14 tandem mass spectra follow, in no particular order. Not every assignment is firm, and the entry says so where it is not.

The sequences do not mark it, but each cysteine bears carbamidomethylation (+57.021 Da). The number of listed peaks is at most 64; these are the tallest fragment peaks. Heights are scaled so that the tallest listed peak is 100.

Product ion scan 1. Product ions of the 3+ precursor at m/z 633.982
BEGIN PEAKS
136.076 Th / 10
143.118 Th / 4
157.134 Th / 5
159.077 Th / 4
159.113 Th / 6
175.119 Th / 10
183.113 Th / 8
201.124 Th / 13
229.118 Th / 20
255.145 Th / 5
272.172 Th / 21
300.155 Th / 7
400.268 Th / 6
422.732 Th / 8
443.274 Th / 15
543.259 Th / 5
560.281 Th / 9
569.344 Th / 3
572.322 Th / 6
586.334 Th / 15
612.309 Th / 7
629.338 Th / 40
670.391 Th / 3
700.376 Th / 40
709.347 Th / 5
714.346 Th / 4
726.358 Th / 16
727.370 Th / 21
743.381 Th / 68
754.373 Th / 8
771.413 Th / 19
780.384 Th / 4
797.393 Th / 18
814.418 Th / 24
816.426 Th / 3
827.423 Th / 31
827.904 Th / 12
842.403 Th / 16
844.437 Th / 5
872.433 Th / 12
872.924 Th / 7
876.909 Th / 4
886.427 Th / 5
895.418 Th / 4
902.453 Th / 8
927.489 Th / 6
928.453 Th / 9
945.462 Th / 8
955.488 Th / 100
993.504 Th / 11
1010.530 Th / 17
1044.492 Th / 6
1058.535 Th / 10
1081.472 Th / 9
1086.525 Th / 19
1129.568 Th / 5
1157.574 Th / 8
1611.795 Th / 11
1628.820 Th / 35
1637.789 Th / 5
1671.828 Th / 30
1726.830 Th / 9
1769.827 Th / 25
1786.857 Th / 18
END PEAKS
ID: LDALREEQMANGEK[Carbamyl]PR
Match confidence: 0.90
PTMs: carbamylation on K14
Precursor neutral mass: 1898.924 Da
What each peak is:
175.119  y1
272.172  y2
443.274  y3
572.322  y4
629.338  y5
743.381  y6
814.418  y7
945.462  y8
1671.828  y14
1786.857  y15
229.118  b2
300.155  b3
569.344  b5
827.423  b7
955.488  b8
1086.525  b9
1157.574  b10
255.145  y2-17
612.309  y5-17
726.358  y6-17
797.393  y7-17
827.904  y14-17(2+)
1769.827  y15-17
201.124  a2
927.489  a8
1058.535  a9
1129.568  a10
543.259  internal REEQ

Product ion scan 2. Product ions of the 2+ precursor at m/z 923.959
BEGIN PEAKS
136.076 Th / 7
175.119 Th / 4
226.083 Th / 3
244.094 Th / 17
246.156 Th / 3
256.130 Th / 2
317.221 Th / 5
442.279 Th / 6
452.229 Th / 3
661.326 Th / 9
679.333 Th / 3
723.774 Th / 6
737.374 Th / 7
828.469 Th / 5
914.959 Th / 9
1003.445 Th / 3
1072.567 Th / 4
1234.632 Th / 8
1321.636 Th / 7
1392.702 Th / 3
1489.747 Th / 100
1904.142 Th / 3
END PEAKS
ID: ENLPASYNEGSKNPVAR at M+1
Match confidence: 0.99
PTMs: none
Precursor neutral mass: 1845.903 Da (M+1 peak)
What each peak is:
175.119  y1
246.156  y2
442.279  y4
828.469  y8
1234.632  y11
1321.636  y12
661.326  y12(2+)
1392.702  y13
1489.747  y14
244.094  b2
226.083  b2-18
914.959  precursor-17(2+)
256.130  internal PAS
136.076  Imm-Y

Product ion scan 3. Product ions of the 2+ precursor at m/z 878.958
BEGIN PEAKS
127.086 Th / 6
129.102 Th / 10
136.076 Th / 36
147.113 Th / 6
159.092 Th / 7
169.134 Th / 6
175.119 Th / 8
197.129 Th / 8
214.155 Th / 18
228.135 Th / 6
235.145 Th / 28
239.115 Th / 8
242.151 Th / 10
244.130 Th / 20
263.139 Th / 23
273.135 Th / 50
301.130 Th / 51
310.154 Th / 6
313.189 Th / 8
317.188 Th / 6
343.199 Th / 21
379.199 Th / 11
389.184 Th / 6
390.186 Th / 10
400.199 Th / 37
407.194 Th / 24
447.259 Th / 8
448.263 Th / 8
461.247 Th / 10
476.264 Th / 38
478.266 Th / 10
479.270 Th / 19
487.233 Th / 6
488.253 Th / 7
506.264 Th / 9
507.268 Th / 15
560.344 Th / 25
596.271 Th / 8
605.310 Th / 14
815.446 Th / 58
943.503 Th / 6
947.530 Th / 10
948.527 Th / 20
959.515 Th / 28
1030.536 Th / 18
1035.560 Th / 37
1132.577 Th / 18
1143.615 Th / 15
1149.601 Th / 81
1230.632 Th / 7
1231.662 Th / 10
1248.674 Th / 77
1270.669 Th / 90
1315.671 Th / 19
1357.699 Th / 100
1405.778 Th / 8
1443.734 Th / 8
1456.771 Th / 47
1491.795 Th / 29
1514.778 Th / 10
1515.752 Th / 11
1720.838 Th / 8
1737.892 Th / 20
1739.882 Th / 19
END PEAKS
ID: QIAQGDLSQPIEPFGR at M+1
Match confidence: 0.99
PTMs: none
Precursor neutral mass: 1755.901 Da (M+1 peak)
What each peak is:
175.119  y1
476.264  y4
605.310  y5
815.446  y7
943.503  y8
1030.536  y9
1143.615  y10
1315.671  y12
1443.734  y13
1514.778  y14
242.151  b2
313.189  b3
596.271  b6-17
214.155  a2

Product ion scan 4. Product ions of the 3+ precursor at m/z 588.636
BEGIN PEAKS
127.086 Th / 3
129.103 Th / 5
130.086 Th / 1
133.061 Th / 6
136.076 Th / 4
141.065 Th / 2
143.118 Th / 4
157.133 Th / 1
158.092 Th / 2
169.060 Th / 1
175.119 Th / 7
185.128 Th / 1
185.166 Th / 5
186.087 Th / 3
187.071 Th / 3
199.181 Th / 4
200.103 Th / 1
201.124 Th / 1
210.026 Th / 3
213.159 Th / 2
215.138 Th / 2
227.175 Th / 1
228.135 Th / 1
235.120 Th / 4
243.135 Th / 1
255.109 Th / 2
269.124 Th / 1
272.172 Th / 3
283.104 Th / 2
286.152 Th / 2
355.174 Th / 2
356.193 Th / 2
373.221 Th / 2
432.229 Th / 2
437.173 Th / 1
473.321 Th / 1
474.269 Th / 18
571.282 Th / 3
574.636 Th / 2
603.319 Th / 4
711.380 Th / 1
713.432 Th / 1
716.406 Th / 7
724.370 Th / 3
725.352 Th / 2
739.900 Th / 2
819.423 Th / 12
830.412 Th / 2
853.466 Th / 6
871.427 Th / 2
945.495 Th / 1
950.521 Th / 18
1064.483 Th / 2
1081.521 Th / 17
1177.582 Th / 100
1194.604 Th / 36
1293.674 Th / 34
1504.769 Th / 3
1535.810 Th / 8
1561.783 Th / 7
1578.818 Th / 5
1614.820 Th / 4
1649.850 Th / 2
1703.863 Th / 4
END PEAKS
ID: no confident match
Precursor neutral mass: 1762.886 Da

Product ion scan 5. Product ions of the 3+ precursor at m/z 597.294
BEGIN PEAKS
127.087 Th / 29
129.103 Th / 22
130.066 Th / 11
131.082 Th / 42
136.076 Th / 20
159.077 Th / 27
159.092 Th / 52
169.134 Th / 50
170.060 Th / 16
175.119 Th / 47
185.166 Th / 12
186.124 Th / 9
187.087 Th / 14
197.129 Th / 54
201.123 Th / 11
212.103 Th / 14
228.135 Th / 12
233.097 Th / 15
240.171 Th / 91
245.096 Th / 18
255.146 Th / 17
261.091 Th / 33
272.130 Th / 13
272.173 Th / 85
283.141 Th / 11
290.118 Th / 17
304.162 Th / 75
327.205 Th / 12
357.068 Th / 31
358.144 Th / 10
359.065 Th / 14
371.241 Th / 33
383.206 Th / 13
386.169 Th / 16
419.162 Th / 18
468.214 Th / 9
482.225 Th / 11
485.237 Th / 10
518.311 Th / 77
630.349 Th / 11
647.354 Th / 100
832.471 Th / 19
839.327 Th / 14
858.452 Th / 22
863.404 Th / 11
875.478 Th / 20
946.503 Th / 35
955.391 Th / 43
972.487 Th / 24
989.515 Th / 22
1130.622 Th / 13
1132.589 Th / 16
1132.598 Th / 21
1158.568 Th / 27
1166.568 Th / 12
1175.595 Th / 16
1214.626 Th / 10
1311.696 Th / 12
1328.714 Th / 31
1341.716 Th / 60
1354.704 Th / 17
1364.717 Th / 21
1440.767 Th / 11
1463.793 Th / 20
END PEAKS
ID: SAMEPVWNGK[Carbamyl]EFVPR
Match confidence: 0.90
PTMs: carbamylation on K10
Precursor neutral mass: 1788.860 Da
What each peak is:
175.119  y1
272.173  y2
371.241  y3
186.124  y3(2+)
518.311  y4
647.354  y5
875.478  y7
989.515  y8
1175.595  y9
159.077  b2
290.118  b3
419.162  b4
255.146  y2-17
858.452  y7-17
972.487  y8-17
1158.568  y9-17
1354.704  y11-17
955.391  b9-17
131.082  a2
169.134  internal PV-28
197.129  internal PV
233.097  internal ME-28
261.091  internal ME
358.144  internal MEP
383.206  internal PVW
159.092  Imm-W

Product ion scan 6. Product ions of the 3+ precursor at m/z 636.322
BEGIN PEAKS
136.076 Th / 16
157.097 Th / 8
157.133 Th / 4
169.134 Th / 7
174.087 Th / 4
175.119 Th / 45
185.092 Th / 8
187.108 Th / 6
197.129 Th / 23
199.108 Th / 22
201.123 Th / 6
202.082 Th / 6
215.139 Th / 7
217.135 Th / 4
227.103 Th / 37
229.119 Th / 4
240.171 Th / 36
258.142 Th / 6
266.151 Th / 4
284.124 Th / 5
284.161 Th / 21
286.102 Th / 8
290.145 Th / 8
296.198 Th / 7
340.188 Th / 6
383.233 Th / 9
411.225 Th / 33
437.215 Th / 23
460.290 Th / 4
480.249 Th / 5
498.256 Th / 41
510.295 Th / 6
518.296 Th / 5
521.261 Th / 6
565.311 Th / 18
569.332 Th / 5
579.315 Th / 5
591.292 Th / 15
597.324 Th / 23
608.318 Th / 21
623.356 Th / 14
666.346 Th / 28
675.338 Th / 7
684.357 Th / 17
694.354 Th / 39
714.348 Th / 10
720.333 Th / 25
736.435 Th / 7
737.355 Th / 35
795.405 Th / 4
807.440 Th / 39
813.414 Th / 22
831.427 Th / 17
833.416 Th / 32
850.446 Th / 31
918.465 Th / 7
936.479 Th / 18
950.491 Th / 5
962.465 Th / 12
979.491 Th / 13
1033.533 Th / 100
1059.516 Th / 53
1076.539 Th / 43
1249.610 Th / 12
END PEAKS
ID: SPVVDVSFPEIEK[Carbamyl]FDR
Match confidence: 0.90
PTMs: carbamylation on K13
Source protein: tRNA-2-methylthio-N(6)-dimethylallyladenosine synthase (miaB, A0A2J0NT78)
Precursor neutral mass: 1905.944 Da
What each peak is:
175.119  y1
290.145  y2
437.215  y3
608.318  y4
737.355  y5
850.446  y6
979.491  y7
1076.539  y8
185.092  b2
284.161  b3
383.233  b4
498.256  b5
597.324  b6
684.357  b7
831.427  b8
591.292  y4-17
720.333  y5-17
833.416  y6-17
962.465  y7-17
1059.516  y8-17
266.151  b3-18
480.249  b5-18
579.315  b6-18
666.346  b7-18
813.414  b8-18
157.097  a2
569.332  a6
169.134  internal PV-28
187.108  internal VS
197.129  internal PV
199.108  internal PE-28
227.103  internal PE
296.198  internal PVV
340.188  internal PEI
411.225  internal PVVD
510.295  internal PVVDV

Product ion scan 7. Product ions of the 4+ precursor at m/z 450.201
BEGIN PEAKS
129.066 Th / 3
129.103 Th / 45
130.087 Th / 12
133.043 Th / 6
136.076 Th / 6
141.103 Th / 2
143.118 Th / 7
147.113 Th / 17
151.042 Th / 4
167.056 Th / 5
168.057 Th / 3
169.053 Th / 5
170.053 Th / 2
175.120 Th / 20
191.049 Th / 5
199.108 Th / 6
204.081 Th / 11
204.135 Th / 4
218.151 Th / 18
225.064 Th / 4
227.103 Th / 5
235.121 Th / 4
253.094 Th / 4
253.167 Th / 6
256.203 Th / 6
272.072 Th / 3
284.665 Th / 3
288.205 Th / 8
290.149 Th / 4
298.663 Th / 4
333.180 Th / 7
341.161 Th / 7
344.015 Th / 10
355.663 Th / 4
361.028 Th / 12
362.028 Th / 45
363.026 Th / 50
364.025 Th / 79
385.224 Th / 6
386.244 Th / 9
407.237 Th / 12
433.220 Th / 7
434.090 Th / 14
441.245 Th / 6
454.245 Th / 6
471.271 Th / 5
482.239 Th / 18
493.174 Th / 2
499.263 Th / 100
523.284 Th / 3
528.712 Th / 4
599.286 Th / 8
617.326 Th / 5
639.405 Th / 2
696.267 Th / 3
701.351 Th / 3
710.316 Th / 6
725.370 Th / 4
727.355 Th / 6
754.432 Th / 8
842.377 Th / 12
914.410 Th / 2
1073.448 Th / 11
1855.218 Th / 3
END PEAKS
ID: LRDNPECADQEHN[Deamidated]AK
Match confidence: 0.99
PTMs: deamidation on N13
Source protein: Phosphoribosylformylglycinamidine synthase (purL, A0A330GIM3)
Precursor neutral mass: 1796.775 Da
What each peak is:
147.113  y1
218.151  y2
333.180  y3
599.286  y5
727.355  y6
842.377  y7
1073.448  y9
385.224  b3
499.263  b4
298.663  b5(2+)
725.370  b6
129.103  y1-18
130.087  y1-17
710.316  y6-17
355.663  y6-17(2+)
528.712  y9-17(2+)
253.167  b2-17
482.239  b4-17
290.149  b5-17(2+)
471.271  a4
133.043  Imm-C(cam)

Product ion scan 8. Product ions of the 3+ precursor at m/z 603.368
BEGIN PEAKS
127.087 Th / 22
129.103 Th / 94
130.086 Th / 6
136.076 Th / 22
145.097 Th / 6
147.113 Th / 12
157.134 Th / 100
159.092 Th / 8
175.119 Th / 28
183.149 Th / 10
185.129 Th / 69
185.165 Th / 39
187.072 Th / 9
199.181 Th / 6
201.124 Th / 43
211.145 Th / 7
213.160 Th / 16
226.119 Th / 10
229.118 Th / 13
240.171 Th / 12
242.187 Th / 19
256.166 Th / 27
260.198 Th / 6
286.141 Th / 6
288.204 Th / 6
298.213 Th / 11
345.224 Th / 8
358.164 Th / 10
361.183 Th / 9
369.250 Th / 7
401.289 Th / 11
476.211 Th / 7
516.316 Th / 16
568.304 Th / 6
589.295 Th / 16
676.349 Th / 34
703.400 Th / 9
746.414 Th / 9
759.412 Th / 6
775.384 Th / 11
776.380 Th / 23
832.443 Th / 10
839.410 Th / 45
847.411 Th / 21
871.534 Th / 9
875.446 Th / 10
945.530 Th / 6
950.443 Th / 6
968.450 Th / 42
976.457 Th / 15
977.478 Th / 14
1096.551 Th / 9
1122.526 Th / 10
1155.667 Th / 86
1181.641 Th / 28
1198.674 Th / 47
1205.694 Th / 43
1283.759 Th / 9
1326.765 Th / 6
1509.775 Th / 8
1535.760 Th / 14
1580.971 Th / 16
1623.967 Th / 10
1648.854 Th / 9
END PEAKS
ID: ALALLK[Carbamyl]PILEDEKALK
Match confidence: 0.65
Other candidates: ALALLKPILEDEK[Carbamyl]ALK (0.15); none of these (0.20)
These differ only in where the modification sits.
Source protein: DNA polymerase I (polA, A0A7H8UB50)
Precursor neutral mass: 1807.082 Da
What each peak is, taking the likeliest candidate:
147.113  y1
260.198  y2
703.400  y6
832.443  y7
945.530  y8
1155.667  y10
1326.765  y11
1623.967  y14
185.129  b2
256.166  b3
369.250  b4
129.103  y1-18
130.086  y1-17
242.187  y2-18
157.134  a2
298.213  internal LAL
358.164  internal LED
568.304  internal PILED

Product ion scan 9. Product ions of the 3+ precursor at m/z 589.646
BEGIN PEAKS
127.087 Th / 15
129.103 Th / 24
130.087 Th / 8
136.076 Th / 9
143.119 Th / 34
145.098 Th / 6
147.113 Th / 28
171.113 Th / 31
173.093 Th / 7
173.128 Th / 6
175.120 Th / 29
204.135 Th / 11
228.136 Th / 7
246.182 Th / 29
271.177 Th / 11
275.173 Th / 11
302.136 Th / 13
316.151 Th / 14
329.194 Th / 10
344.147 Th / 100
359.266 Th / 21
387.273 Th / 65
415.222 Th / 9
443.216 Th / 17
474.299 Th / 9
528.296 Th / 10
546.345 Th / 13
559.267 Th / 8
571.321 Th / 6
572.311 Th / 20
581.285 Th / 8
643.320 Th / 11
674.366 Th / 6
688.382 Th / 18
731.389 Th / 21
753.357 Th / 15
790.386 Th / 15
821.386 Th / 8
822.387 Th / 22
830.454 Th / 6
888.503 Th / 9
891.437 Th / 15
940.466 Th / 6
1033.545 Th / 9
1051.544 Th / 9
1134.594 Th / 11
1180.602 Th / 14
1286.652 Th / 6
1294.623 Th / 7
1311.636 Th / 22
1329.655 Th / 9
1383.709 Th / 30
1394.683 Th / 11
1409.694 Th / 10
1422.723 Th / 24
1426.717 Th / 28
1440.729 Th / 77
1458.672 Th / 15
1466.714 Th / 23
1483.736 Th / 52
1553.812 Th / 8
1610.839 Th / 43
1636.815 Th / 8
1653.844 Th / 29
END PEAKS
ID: IGIGPSSSHTVGPMK[Carbamyl]AGK
Match confidence: 0.90
PTMs: carbamylation on K15
Precursor neutral mass: 1765.916 Da
What each peak is:
147.113  y1
204.135  y2
275.173  y3
674.366  y6
731.389  y7
830.454  y8
1329.655  y13
1426.717  y14
1483.736  y15
1653.844  y17
171.113  b2
129.103  y1-18
130.087  y1-17
1051.544  y10-17
1409.694  y14-17
1466.714  y15-17
1636.815  y17-17
143.119  a2
228.136  internal GIG

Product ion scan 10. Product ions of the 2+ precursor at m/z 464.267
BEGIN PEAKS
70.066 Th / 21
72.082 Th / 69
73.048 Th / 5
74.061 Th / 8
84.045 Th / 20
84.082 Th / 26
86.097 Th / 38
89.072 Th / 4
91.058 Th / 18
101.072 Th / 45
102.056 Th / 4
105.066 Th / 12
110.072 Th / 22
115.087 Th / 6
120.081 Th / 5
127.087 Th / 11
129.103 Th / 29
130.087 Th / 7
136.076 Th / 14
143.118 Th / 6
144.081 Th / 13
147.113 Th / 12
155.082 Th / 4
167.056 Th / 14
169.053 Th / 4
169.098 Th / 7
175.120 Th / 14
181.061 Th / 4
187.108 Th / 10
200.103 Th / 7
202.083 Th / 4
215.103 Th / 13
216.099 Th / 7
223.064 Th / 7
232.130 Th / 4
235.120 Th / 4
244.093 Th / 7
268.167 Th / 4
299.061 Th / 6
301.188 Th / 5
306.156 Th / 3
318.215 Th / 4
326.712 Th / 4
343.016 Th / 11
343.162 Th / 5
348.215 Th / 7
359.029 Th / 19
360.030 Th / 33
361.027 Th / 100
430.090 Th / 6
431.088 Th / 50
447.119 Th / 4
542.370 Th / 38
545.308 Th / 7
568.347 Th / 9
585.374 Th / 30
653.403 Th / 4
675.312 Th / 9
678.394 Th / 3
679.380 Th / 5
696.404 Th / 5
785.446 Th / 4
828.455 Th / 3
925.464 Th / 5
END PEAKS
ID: VDQPGLK[Carbamyl]K
Match confidence: 0.75
Other candidates: none of these (0.25)
Precursor neutral mass: 926.519 Da
What each peak is:
147.113  y1
318.215  y2
585.374  y5
828.455  y7
215.103  b2
343.162  b3
129.103  y1-18
130.087  y1-17
301.188  y2-17
568.347  y5-17
696.404  y6-17
187.108  a2
268.167  internal PGL
70.066  Imm-P
72.082  Imm-V
84.045  Imm-Q-17
84.082  Imm-K-17
86.097  Imm-L/I
101.072  Imm-Q

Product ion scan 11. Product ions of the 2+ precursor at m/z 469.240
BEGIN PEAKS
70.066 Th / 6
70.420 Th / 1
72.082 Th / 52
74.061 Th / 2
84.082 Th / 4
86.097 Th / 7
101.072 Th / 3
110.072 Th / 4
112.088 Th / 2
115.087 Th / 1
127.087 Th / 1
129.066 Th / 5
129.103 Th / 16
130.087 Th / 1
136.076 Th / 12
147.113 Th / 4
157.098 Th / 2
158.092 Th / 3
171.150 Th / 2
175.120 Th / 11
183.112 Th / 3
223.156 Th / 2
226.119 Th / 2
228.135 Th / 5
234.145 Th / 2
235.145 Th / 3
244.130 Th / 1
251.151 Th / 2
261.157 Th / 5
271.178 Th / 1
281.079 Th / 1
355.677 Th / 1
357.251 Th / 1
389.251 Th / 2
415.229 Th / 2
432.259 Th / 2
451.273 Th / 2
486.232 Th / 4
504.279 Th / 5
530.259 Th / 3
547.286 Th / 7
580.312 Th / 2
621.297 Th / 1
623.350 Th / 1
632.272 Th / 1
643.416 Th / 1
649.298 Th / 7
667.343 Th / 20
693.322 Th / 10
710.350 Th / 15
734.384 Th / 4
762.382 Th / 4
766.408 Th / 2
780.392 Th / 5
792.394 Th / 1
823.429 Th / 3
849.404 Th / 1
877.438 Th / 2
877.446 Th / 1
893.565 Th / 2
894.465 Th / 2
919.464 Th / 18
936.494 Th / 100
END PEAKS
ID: AGVYDK[Carbamyl]NK
Match confidence: 0.90
PTMs: carbamylation on K6
Source protein: Malate dehydrogenase (mdh, A0A7H8UCD5)
Precursor neutral mass: 936.465 Da
What each peak is:
147.113  y1
261.157  y2
432.259  y3
547.286  y4
710.350  y5
355.677  y5(2+)
129.066  b2
228.135  b3
129.103  y1-18
130.087  y1-17
244.130  y2-17
415.229  y3-17
530.259  y4-17
693.322  y5-17
792.394  y6-17
101.072  a2
72.082  Imm-V
84.082  Imm-K-17
136.076  Imm-Y

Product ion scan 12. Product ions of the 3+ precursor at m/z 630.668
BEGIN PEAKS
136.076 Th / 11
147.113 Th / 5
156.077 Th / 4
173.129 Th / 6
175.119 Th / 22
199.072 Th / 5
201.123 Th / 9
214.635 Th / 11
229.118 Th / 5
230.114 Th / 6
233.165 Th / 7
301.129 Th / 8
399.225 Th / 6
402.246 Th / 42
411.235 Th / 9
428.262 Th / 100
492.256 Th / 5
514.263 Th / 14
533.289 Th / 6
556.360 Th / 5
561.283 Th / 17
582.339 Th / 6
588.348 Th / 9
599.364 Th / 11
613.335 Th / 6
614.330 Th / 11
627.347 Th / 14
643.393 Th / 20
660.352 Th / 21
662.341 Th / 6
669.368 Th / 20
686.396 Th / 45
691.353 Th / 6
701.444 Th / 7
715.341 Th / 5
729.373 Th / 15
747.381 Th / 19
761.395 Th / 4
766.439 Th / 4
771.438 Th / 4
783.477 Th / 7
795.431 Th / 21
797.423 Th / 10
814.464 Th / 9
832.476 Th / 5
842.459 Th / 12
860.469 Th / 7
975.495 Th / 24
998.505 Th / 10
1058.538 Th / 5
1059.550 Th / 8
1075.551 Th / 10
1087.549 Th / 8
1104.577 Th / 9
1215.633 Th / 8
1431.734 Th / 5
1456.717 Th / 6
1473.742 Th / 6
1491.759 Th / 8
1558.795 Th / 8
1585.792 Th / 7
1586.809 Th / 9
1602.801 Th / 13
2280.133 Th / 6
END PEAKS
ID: FLHYVSLDTQSK[Carbamyl]PGVR
Match confidence: 0.90
PTMs: carbamylation on K12
Source protein: Peptidase T (pepT, A0A7H8UJ51)
Precursor neutral mass: 1888.982 Da
What each peak is:
175.119  y1
428.262  y4
214.635  y4(2+)
599.364  y5
686.396  y6
561.283  b4
660.352  b5
747.381  b6
860.469  b7
975.495  b8
411.235  y4-17
582.339  y5-17
669.368  y6-17
797.423  y7-17
729.373  b6-18
842.459  b7-18
1058.538  b9-18
233.165  a2
533.289  a4
832.476  a7
173.129  internal SL-28
201.123  internal SL
229.118  internal LD
230.114  internal TQ
301.129  internal HY
136.076  Imm-Y

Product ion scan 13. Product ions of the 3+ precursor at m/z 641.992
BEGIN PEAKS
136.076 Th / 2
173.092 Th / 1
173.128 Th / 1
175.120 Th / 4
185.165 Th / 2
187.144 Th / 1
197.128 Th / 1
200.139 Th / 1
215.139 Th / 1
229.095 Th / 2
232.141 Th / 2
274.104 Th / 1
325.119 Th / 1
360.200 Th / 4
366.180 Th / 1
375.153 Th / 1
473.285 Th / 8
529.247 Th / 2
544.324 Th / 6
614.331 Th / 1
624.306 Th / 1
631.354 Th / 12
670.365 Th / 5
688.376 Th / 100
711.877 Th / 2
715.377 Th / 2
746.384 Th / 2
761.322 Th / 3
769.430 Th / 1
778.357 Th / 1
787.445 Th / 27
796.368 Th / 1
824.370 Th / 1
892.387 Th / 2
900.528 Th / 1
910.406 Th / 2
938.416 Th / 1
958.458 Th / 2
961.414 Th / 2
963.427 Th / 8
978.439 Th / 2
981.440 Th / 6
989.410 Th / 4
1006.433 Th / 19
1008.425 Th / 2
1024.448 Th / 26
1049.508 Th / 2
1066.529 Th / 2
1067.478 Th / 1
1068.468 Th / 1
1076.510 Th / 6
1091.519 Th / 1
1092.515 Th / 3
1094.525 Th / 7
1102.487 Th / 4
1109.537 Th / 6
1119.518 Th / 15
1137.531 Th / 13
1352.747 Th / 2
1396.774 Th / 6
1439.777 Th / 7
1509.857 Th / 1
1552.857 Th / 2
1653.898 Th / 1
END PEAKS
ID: EAK[Carbamyl]THGEGGNLVGSALQGR
Match confidence: 0.90
PTMs: carbamylation on K3
Source protein: Orotate phosphoribosyltransferase (pyrE, A0A4Q2E6J4)
Precursor neutral mass: 1922.954 Da
What each peak is:
175.120  y1
232.141  y2
360.200  y3
473.285  y4
544.324  y5
631.354  y6
688.376  y7
787.445  y8
900.528  y9
796.368  b7
910.406  b9
1024.448  b10
1137.531  b11
614.331  y6-17
670.365  y7-18
769.430  y8-18
778.357  b7-18
892.387  b9-18
1006.433  b10-18
1119.518  b11-18
173.092  a2
1109.537  a11
229.095  internal GGN

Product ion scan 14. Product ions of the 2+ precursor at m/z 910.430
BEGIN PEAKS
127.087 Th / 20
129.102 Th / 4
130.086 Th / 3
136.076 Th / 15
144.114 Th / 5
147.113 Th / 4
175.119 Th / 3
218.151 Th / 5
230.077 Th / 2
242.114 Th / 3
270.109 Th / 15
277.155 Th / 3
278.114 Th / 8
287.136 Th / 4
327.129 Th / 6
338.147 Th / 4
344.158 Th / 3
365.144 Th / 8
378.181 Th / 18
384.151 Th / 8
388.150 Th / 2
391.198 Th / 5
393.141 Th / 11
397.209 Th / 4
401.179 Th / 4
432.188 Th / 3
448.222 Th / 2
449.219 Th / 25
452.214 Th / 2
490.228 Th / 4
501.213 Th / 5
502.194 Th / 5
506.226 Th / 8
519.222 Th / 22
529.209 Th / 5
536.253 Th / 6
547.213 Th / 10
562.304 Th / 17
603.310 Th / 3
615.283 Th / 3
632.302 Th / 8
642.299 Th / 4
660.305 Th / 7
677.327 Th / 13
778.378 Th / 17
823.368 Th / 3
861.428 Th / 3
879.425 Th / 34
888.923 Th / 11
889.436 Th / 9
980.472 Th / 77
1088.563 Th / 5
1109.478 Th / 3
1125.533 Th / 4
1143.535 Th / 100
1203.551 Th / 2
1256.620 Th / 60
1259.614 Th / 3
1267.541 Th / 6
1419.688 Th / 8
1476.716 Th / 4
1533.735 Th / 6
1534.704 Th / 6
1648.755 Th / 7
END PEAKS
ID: K[Carbamyl]DGGYLYTTTDIACAK
Match confidence: 0.80
Other candidates: [Carbamyl]-KDGGYLYTTTDIACAK (0.10)
These differ only in where the modification sits.
Source protein: Arginine--tRNA ligase (argS, A0ABD0BUD5)
Precursor neutral mass: 1818.845 Da
What each peak is, taking the likeliest candidate:
147.113  y1
218.151  y2
378.181  y3
449.219  y4
562.304  y5
778.378  y7
879.425  y8
980.472  y9
1256.620  y11
1419.688  y12
1476.716  y13
1533.735  y14
1648.755  y15
287.136  b2
344.158  b3
401.179  b4
677.327  b6
1143.535  b10
129.102  y1-18
130.086  y1-17
432.188  y4-17
270.109  b2-17
327.129  b3-17
384.151  b4-17
547.213  b5-17
660.305  b6-17
823.368  b7-17
1125.533  b10-18
144.114  a1
230.077  internal DGG
277.155  internal YL
278.114  internal GGY
391.198  internal GGYL
393.141  internal DGGY
136.076  Imm-Y

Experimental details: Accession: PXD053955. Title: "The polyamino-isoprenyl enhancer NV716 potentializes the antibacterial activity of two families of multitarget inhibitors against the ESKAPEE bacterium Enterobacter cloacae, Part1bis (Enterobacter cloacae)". The sample derives from Enterobacter cloacae. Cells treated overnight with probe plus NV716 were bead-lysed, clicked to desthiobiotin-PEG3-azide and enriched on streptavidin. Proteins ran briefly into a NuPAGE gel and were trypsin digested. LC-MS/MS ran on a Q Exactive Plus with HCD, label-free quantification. Enzyme: trypsin. Source instrument: Q Exactive Plus. Fragments with a clear isotope pattern were recalculated as singly charged ions.